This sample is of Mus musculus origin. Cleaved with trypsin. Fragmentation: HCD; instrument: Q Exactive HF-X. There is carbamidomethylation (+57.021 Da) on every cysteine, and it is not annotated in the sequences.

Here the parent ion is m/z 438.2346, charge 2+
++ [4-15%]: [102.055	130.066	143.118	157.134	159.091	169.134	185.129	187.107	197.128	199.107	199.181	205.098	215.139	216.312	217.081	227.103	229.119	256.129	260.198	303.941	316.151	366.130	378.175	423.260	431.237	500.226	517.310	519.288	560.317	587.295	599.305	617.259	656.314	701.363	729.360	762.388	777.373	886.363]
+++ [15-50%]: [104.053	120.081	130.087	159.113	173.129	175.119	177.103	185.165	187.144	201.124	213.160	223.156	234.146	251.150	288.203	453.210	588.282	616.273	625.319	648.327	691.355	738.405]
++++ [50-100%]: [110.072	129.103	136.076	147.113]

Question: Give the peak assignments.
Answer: 110.072 is Imm-H; 129.103 is y1-H2O; 130.087 is y1-NH3; 136.076 is Imm-Y; 147.113 is y1; 223.156 is a2; 251.150 is b2; 260.198 is y2; 316.151 is int. LSD; 366.130 is int. SDY; 423.260 is y3; 453.210 is b4; 588.282 is a5; 616.273 is b5; 625.319 is y5; 701.363 is a6; 729.360 is b6; 738.405 is y6

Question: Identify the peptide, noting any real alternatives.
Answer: HLSDYLK (99%)

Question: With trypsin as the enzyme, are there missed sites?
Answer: No.

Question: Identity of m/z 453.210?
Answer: Peak m/z 453.210 -> b4: the first 4 residues (HLSD), charge 1+.